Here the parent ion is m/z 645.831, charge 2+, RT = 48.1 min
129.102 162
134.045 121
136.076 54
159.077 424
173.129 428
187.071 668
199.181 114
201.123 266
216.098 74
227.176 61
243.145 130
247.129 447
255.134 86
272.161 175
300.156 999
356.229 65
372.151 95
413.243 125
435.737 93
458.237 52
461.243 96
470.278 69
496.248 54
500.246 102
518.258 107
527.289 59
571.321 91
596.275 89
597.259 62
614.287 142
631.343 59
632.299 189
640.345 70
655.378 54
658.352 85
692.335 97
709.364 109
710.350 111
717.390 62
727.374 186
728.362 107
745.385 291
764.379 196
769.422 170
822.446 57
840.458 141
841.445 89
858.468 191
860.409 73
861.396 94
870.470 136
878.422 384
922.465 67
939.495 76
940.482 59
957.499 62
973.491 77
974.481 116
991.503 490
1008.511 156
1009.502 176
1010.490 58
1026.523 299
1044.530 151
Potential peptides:
  DAILNKNTSSID - 99%
Mods: none
Backbone bonds with an ion: 10 of 11
Neutral mass: 1289.647 Da
Order not shown by the fragments: D1-A2
Interpreted peaks: {"134.045": "y(1)+", "159.077": "a(2)+", "173.129": "int. SI-CO", "187.071": "b(2)+", "199.181": "int. IL-CO", "201.123": "int. SI", "216.098": "int. NT", "227.176": "int. IL", "243.145": "int. NK", "247.129": "y(2)+", "272.161": "a(3)+", "300.156": "b(3)+", "356.229": "int. LNK", "413.243": "b(4)+", "435.737": "b(8)++", "458.237": "int. NKNT", "655.378": "b(6)+", "764.379": "y(7)+", "769.422": "b(7)+", "860.409": "y(8)-H2O+", "861.396": "y(8)-NH3+", "870.470": "b(8)+", "878.422": "y(8)+", "939.495": "b(9)-H2O+", "940.482": "b(9)-NH3+", "957.499": "b(9)+", "973.491": "y(9)-H2O+", "974.481": "y(9)-NH3+", "991.503": "y(9)+", "1026.523": "b(10)-H2O+", "1044.530": "b(10)+"}

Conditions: The protease used was Asp-N. MS2 spectra: HCD, acquired on Orbitrap Exploris 480.